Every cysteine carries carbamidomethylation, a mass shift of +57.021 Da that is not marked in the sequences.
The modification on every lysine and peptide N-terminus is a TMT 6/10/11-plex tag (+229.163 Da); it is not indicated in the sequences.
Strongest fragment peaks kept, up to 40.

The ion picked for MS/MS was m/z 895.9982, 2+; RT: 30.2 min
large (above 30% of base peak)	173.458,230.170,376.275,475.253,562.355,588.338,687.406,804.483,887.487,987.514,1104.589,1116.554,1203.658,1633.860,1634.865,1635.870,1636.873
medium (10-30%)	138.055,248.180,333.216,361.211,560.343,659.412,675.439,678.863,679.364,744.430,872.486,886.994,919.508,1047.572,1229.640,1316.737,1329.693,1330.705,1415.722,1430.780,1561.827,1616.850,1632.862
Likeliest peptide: MNLVGQDEIWK, probability 99%
Modified residues: only the fixed ones; Chemical formula: C75[13C]8H133N17[15N]2O22S; Source protein: Ciliary microtubule inner protein 1 (CIMIP1, Q9H1P6); Residues: 14-24
Peak identities: 376.275 = y1, 562.355 = y2, 675.439 = y3, 804.483 = y4, 919.508 = y5, 1047.572 = y6, 1104.589 = y7, 1203.658 = y8, 1316.737 = y9, 1430.780 = y10, 361.211 = b1, 475.253 = b2, 588.338 = b3, 687.406 = b4, 744.430 = b5, 872.486 = b6, 987.514 = b7, 1116.554 = b8, 1229.640 = b9, 1415.722 = b10, 333.216 = a1, 560.343 = a3, 659.412 = a4, 886.994 = prec-H2O(2+), 887.487 = prec-NH3(2+), 230.170 = intact tag

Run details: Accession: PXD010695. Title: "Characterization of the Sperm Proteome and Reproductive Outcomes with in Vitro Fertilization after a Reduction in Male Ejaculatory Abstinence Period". The sample material stems from Homo sapiens. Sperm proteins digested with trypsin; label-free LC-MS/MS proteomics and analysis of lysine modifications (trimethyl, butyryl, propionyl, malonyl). For digestion, trypsin was used. Acquisition details: instrument Orbitrap Fusion, fragmentation HCD.